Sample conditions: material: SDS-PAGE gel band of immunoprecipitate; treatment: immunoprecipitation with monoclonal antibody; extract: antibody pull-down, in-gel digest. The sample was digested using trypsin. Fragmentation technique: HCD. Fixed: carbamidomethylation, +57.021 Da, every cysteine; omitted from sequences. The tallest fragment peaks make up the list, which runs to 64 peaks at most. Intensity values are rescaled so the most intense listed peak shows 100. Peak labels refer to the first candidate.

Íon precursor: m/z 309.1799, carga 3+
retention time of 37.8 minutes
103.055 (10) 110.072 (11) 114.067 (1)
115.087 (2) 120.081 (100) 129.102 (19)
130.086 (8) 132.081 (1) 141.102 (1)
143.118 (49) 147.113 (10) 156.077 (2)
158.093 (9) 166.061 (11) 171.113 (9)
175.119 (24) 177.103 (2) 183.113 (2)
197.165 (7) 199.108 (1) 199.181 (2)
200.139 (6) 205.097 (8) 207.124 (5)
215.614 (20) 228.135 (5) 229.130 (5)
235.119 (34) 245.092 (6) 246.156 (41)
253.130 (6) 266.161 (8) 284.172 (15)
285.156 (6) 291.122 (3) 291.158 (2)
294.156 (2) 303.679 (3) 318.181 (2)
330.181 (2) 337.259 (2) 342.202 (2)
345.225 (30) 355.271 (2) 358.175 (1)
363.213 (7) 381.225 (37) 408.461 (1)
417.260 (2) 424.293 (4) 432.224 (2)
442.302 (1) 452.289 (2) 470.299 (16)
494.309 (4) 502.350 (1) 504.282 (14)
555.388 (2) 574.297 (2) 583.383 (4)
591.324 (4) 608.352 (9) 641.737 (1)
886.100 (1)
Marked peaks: 147.113 = y1 +K | 284.172 = y2 +H | 381.225 = y3 +P | 494.309 = y4 +I | 608.352 = y5 +N | 205.097 = b2 +FG | 318.181 = b3 +I | 432.224 = b4 +N | 129.102 = y1-H2O | 130.086 = y1-NH3 | 266.161 = y2-H2O | 363.213 = y3-H2O | 591.324 = y5-NH3 | 177.103 = a2 | 285.156 = internal GIN | 110.072 = Imm-H | 120.081 = Imm-F
Interpretation: FGINIPHK, 0.99
Elemental formula: C44H68N12O10
Theoretical neutral mass: 924.5181 Da
Mass error: -0.3 ppm
Share of listed intensity explained: 41%
Protein: Protein kinase C eta type (PRKCH, P24723)
Protein positions: 240-247
Organism: Homo sapiens
Order not fixed by the main ion series: F1-G2